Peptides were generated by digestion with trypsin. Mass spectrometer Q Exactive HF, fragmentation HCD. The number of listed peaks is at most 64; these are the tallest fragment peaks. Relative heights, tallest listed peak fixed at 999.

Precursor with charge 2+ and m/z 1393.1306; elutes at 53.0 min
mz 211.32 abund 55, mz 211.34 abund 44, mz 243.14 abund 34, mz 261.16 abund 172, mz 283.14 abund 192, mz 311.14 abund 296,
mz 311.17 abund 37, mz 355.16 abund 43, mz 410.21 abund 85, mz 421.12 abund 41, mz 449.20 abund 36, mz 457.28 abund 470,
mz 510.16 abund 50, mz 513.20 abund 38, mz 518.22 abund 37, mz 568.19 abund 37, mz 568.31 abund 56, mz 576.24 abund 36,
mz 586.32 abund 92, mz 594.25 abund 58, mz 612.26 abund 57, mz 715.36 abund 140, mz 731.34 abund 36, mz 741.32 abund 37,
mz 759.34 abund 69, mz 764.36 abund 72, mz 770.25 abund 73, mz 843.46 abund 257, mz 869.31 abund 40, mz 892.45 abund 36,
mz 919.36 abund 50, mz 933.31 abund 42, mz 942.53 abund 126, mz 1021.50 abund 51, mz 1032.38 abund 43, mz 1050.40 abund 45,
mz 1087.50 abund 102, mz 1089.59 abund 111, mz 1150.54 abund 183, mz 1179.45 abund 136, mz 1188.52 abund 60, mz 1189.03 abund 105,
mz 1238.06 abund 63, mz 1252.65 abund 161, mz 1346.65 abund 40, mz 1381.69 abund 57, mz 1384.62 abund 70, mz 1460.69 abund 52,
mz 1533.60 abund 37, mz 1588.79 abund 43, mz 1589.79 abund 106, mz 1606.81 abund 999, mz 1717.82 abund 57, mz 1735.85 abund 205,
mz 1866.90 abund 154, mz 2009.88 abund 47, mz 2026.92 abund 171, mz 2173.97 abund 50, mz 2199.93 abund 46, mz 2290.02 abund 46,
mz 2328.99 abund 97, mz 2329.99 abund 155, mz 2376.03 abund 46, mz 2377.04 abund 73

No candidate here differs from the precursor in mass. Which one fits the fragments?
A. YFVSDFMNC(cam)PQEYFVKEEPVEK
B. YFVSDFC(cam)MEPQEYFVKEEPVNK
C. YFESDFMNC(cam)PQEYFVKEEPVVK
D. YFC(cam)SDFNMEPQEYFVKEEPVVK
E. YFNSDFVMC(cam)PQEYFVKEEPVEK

Result: B, YFVSDFC(cam)MEPQEYFVKEEPVNK.

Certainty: firm
Fragment assignments: 1606.81 = y13 | 457.28 = y4 | 311.14 = b2 | 843.46 = y7 | 1735.85 = y14 | 283.14 = a2 | 261.16 = y2 | 2026.92 = y16 | 1252.65 = y10 | 2329.99 = b18 M+1 | 1866.90 = y15 | 715.36 = y6 | 1179.45 = b9 | 942.53 = y8 | 1089.59 = y9 | 1589.79 = y13-NH3 | 1189.03 = y19^2 M+1 | 1087.50 = y17^2 | 2328.99 = b18 | 586.32 = y5 | 410.21 = b3 | 2377.04 = y19 M+1 | 764.36 = internal-PQEYFV | 1384.62 = prec-NH3^2 | 759.34 = b6 | 1238.06 = y20^2 | 1188.52 = y19^2 | 594.25 = b5-H2O | 1381.69 = y11 | 612.26 = b5 | 568.31 = y5-H2O | 919.36 = b7 | 510.16 = internal-SDFC(cam) | 2009.88 = y16-NH3 | 2199.93 = b17 | 2376.03 = y19 | 1050.40 = b8 | 355.16 = internal-EPQ | 1588.79 = y13-H2O | 421.12 = internal-C(cam)ME | 311.17 = internal-PVN | 741.32 = b6-H2O | 518.22 = internal-PQEY | 568.19 = internal-FC(cam)ME | 1533.60 = b12 | 449.20 = internal-FVSD | 731.34 = a6 | 243.14 = y2-H2O